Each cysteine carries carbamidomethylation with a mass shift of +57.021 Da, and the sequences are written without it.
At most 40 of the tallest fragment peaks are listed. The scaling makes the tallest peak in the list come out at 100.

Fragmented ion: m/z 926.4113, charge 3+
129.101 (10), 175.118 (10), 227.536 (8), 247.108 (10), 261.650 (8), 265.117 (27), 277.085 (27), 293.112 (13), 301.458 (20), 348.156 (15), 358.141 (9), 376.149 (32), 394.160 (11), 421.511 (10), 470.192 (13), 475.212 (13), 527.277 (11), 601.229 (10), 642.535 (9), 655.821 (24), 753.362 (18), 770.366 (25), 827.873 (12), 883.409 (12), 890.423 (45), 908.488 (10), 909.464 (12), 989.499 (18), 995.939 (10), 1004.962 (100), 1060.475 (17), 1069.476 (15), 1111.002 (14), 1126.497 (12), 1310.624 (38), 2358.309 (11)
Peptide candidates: {"EYTVM[+15.9949]EPEQDGTAPSHVHTYQWR": "90%"}
Modified residues: oxidation on M5; Precursor mass error: -2.4 ppm; Share of listed intensity explained: 71%; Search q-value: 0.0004; Neutral mass: 2776.212 Da; Residues the ladder does not order: E1-Y2, V4-M5, P7-D10, G11-A13, P14-H16, T19-W22
Fragment matches:
1004.962  y17 2+
890.423  y6
1310.624  y10
376.149  b3-H2O
265.117  a2
277.085  M[+15.9949]E internal
770.366  y13 2+
655.821  y10 2+
753.362  y5
989.499  y7
1060.475  y18-H2O 2+
1069.476  y18 2+
348.156  TVM[+15.9949] internal
293.112  b2
475.212  b4-H2O
883.409  y15-NH3 2+
394.160  b3
247.108  VM[+15.9949] internal
175.118  y1

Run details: Sample from Sus scrofa domesticus. The enzyme used for digestion was trypsin. These are HCD spectra acquired on Q Exactive HF.